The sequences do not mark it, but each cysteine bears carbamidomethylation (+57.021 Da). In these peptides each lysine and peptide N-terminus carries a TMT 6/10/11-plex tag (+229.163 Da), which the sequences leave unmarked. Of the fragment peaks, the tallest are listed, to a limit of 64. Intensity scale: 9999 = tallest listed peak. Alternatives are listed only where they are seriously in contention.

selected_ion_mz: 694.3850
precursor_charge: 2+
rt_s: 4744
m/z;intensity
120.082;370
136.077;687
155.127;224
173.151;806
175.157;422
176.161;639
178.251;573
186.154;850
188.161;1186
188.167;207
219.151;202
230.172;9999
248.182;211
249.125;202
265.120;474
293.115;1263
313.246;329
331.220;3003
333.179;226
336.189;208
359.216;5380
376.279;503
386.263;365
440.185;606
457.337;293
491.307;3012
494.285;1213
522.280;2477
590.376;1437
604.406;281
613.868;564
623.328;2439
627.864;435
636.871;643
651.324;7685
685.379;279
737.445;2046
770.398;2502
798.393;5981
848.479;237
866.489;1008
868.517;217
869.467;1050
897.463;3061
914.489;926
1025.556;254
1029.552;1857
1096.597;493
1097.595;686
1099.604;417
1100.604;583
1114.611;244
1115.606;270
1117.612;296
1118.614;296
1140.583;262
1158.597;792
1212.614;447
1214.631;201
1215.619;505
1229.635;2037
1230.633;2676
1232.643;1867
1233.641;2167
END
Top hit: EYEFVKD 99%
Mods: only the fixed ones; Molecular formula: C59[13C]8H100N10[15N]2O19; Monoisotopic mass: 1386.7437 Da; Mass error: +8.5 ppm; Share of listed intensity explained: 71%; Cleavages seen: 6 of 6; Protein: FAD:protein FMN transferase (Dhaf_1499, B8FP26); Protein's organism: Desulfitobacterium hafniense; Neutral mass: 1386.755 Da; Residues whose order the peaks leave open: none
Marked peaks:
m/z 120.082: immonium F
m/z 136.077: immonium Y
m/z 230.172: tag ion
m/z 265.120: internal-YE-CO
m/z 293.115: internal-YE
m/z 331.220: a1
m/z 359.216: b1
m/z 440.185: internal-YEF
m/z 457.337: internal-VK
m/z 491.307: y2
m/z 494.285: a2
m/z 522.280: b2
m/z 590.376: y3
m/z 604.406: internal-FVK
m/z 623.328: a3
m/z 627.864: b6(2+)
m/z 651.324: b3
m/z 685.379: prec-H2O(2+)
m/z 737.445: y4
m/z 770.398: a4
m/z 798.393: b4
m/z 848.479: y5-H2O
m/z 866.489: y5
m/z 869.467: a5
m/z 897.463: b5
m/z 1029.552: y6

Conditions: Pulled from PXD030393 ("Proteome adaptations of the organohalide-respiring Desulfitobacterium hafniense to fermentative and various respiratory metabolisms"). Origin (species): Desulfitobacterium hafniense DCB-2. Conditions of this sample: strain: DCB-2; material: cells; extract: OFF-Gel peptide fraction; fraction: 01. The peptides come from proteins digested with trypsin. These are HCD spectra acquired on Orbitrap Fusion Lumos.